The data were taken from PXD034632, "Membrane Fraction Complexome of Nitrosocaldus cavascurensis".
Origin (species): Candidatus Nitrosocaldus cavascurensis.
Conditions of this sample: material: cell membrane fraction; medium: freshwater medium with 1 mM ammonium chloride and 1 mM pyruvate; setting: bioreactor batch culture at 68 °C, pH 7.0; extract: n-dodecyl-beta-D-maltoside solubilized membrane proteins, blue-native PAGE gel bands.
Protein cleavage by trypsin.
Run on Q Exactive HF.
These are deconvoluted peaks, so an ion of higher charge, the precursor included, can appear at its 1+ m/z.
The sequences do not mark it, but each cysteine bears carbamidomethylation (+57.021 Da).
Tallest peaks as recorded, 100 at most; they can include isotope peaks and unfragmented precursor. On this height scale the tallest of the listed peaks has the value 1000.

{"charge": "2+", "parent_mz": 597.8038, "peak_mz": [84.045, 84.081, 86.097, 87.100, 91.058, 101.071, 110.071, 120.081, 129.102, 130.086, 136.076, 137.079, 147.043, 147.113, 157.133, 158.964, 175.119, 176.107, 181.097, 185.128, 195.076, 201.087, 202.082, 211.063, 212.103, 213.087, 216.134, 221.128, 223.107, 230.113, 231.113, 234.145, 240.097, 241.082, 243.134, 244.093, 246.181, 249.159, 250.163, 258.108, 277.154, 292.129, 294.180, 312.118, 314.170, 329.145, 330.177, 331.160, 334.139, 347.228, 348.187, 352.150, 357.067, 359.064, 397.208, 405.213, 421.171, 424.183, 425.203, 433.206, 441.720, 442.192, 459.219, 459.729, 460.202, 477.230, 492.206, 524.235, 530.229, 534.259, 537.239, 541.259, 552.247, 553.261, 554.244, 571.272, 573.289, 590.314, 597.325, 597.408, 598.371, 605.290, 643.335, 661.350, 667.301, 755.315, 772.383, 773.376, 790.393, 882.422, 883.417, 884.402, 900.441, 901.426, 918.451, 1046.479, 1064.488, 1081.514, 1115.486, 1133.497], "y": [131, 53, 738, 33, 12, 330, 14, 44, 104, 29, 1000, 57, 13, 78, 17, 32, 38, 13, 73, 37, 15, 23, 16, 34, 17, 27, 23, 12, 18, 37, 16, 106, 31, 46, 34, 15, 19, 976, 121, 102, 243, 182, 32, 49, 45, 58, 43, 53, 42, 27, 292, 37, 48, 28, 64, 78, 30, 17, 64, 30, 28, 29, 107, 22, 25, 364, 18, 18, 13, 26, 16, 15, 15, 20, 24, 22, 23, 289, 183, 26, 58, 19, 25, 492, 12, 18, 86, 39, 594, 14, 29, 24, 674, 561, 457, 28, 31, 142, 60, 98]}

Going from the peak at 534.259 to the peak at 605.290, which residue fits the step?
The spacing of 71.031 matches alanine (A), whose residue mass is 71.037.

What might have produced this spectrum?
LYQEALENSK
Assignment confidence: very high, 99%

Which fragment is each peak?
ion	m/z
imm(E-18)	84.045
imm(K-17)	84.081
imm(L/I)	86.097
imm(L/I) 13C	87.100
imm(Q)	101.071
y1-18	129.102
y1-17	130.086
imm(Y)	136.076
imm(Y) 13C	137.079
y1	147.113
internal AL-28	157.133
internal AL	185.128
internal EA	201.087
internal NS	202.082
y2-18	216.134
internal QE-28	230.113
y2	234.145
internal QE-18	240.097
internal LE	243.134
internal EN	244.093
a2	249.159
a2 13C	250.163
internal QE	258.108
b2	277.154
internal YQ	292.129
internal EAL	314.170
internal QEA	329.145
y3-18	330.177
y3-17	331.160
y3	348.187
b3	405.213
internal YQE	421.171
y4-18	459.219
y8^2	459.729
y4-17	460.202
y4	477.230
internal YQEA	492.206
b4	534.259
y9^2	541.259
y5-17	573.289
y5	590.314
b5	605.290
y6-18	643.335
y6	661.350
y7-18	772.383
y7-18 13C	773.376
y7	790.393
y8-18	900.441
y8-17	901.426
y8	918.451
y9-17	1064.488
y9	1081.514